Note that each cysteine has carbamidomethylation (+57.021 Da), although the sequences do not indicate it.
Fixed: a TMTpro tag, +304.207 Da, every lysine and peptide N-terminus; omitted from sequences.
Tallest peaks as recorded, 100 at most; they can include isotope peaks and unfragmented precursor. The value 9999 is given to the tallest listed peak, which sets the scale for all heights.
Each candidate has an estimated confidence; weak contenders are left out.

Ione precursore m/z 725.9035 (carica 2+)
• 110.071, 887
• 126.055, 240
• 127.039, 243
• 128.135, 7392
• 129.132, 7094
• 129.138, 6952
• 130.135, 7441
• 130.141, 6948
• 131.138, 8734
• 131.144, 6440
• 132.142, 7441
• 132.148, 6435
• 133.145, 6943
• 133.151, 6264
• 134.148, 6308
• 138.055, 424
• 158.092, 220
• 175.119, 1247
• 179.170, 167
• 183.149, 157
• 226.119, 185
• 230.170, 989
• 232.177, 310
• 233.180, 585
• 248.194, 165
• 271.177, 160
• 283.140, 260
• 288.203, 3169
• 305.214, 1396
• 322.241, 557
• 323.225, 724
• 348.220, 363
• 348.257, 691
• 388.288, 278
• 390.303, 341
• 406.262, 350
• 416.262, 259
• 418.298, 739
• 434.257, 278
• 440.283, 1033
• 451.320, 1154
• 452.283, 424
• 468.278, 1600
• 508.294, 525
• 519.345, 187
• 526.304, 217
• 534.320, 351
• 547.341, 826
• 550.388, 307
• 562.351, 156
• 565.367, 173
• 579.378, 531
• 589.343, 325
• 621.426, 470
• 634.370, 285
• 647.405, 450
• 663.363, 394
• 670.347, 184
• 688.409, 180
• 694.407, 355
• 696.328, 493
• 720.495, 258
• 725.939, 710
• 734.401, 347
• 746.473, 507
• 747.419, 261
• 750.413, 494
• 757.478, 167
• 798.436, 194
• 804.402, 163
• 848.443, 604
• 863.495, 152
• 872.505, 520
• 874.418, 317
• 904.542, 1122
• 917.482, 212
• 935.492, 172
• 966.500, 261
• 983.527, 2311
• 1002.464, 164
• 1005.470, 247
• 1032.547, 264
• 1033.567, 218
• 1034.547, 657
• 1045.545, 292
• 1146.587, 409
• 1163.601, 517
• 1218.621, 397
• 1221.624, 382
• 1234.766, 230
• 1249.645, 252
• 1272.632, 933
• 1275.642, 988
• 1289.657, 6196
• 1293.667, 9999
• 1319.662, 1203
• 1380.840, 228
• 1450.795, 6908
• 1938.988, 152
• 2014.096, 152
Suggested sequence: TQLVCEQLR
Match confidence: 0.65
Lower-ranked matches: TQLVCELQR (0.05); something else (0.30)
These differ by one swap of neighbours.
Observed mass: 1449.792 Da
Labelled peaks, assuming the first: y1 = 175.119; y2 = 288.203; y3 = 416.262; y6 = 804.402; y7 = 917.482; y8 = 1045.545; b1 = 406.262; b2 = 534.320; b3 = 647.405; b4 = 746.473; b7 = 1163.601; y1-NH3 = 158.092; y2-NH3 = 271.177; b7-NH3 = 1146.587; precursor = 1450.795; intact tag = 305.214; tag reporter = 128.135; tag reporter = 129.132; tag reporter = 129.138; tag reporter = 130.135; tag reporter = 130.141; tag reporter = 131.138; tag reporter = 131.144; tag reporter = 132.142; tag reporter = 132.148; tag reporter = 133.145; tag reporter = 133.151; tag reporter = 134.148

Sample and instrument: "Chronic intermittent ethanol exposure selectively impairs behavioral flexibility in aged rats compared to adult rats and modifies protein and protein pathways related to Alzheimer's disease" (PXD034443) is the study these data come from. The material is from Rattus norvegicus. Sample details: material: hippocampus; time: aged (70 weeks old at start); tmt mix: ethanol gavage and water gavage rats; fraction: 1. Digested with trypsin. Instrument of acquisition: Q Exactive HF.